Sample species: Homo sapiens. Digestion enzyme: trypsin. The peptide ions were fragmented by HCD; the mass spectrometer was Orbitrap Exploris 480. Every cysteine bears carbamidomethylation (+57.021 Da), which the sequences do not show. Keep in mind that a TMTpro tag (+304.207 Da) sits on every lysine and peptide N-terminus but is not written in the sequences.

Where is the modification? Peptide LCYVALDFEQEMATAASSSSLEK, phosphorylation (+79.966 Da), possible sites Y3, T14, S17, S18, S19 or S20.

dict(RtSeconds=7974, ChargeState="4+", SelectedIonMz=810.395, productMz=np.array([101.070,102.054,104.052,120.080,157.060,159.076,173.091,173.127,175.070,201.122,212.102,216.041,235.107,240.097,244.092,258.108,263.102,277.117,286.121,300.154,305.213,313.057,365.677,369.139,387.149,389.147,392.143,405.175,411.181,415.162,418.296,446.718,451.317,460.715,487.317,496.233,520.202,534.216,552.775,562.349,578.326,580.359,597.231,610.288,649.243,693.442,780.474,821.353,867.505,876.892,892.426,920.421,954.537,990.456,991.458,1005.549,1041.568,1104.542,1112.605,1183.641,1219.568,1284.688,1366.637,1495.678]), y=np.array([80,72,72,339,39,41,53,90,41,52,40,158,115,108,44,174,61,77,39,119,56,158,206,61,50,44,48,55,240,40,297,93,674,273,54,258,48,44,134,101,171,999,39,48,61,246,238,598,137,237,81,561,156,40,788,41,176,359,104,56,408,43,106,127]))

b(3) at 821.353, b(4) at 920.421 and b(5) at 991.458 can be explained by Y3 but not by T14. Fits Y3, not S17: b(3) at 821.353, b(4) at 920.421 and b(5) at 991.458. Judged by b(3) at 821.353, b(4) at 920.421 and b(5) at 991.458, the fit is to Y3 and not to S18. LCY(+79.97)VALDFEQEMATAASSSSLEK, modified at Y3.

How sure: very high
Peaks accounted for: [(451.317, "y(1)"), (580.359, "y(2)"), (693.442, "y(3)"), (780.474, "y(4)"), (867.505, "y(5)"), (954.537, "y(6)"), (1041.568, "y(7)"), (1112.605, "y(8)"), (1183.641, "y(9)"), (1284.688, "y(10)"), (418.296, "b(1)"), (578.326, "b(2)"), (821.353, "b(3)"), (920.421, "b(4)"), (991.458, "b(5)"), (1104.542, "b(6)"), (1219.568, "b(7)"), (1366.637, "b(8)"), (1495.678, "b(9)"), (562.349, "y(2)-H2O"), (892.426, "a(4)"), (157.060, "internal SS-H2O"), (159.076, "internal AS"), (173.091, "internal AT"), (173.127, "internal SL-CO"), (175.070, "internal SS"), (201.122, "internal SL"), (235.107, "internal DF-CO"), (240.097, "internal EQ-H2O"), (258.108, "internal EQ"), (263.102, "internal DF"), (277.117, "internal FE"), (300.154, "internal ALD"), (369.139, "internal EQE-H2O"), (387.149, "internal EQE"), (389.147, "internal QEM"), (392.143, "internal DFE"), (405.175, "internal FEQ"), (520.202, "internal DFEQ"), (534.216, "internal FEQE"), (101.070, "imm Q"), (102.054, "imm E"), (104.052, "imm M"), (120.080, "imm F"), (216.041, "imm Y(ph)"), (305.213, "tag ion")]